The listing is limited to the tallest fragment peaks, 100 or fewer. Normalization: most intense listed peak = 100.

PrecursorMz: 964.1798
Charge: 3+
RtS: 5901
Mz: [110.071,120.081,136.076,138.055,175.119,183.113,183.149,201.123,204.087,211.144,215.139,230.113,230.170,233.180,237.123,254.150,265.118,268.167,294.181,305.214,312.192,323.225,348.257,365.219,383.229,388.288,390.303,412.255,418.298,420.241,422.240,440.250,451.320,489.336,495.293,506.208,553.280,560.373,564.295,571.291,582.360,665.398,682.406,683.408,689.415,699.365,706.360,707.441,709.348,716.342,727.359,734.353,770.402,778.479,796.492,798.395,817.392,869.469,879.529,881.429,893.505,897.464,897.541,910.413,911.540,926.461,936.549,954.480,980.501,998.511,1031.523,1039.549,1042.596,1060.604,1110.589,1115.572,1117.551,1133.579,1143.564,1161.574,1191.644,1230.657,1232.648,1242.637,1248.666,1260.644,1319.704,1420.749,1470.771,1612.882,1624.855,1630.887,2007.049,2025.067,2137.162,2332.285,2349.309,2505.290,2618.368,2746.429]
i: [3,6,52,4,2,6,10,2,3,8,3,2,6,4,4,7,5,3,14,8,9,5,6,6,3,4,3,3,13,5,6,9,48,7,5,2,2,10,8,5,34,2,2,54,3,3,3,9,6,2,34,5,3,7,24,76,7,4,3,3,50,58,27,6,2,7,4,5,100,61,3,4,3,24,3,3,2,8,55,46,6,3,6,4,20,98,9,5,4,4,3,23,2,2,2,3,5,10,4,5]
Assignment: [+304.2071]-DGSYAVTYVPLTAGMYTLTMK[+304.2071]
Match probability: 0.99
Mods: a TMTpro tag on the N-terminus and a TMTpro tag on K21; Formula: C119[13C]14H210N24[15N]4O38S2; Theoretical neutral mass: 2889.5153 Da; Precursor error: +0.8 ppm; Explained intensity: 79%; Bond coverage: 18 of 20; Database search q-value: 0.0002; Protein match: Filamin B (Flnb, A0A0G2JXT8); Taxon: Rattus norvegicus; Order not fixed by the main ion series: G2-S3, P10-L11
Peak labels: 451.32: y1, 582.36: y2, 683.41: y3, 796.49: y4, 897.54: y5, 1060.60: y6, 1191.64: y7, 1248.67: y8, 1319.70: y9, 1420.75: y10, 1630.89: y12, 420.24: b1, 564.30: b3, 727.36: b4, 798.40: b5, 897.46: b6, 998.51: b7, 1161.57: b8, 1260.64: b9, 1470.77: b11, 665.40: y3-18, 778.48: y4-18, 879.53: y5-18, 1042.60: y6-18, 1230.66: y8-18, 1612.88: y12-18, 709.35: b4-18, 980.50: b7-18, 1143.56: b8-18, 1242.64: b9-18, 1624.86: b13-18, 699.37: a4, 770.40: a5, 869.47: a6, 1133.58: a8, 1232.65: a9, 183.11: int(VT-18), 183.15: int(PL-28), 201.12: int(VT), 211.14: int(PL), 215.14: int(LT), 230.11: int(TAG), 237.12: int(TY-28), 265.12: int(TY), 294.18: int(PLT-18), 312.19: int(PLT), 383.23: int(PLTA), 440.25: int(PLTAG), 571.29: int(PLTAGM), 136.08: Y immonium, 305.21: intact tag

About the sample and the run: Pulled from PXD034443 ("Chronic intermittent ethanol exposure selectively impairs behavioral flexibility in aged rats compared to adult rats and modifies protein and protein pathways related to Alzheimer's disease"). The sample was taken from Rattus norvegicus. The sample: material: hippocampus; time: aged (70 weeks old at start); tmt mix: ethanol gavage and water gavage rats; fraction: 16. The proteins underwent trypsin digestion. Instrument: Q Exactive HF.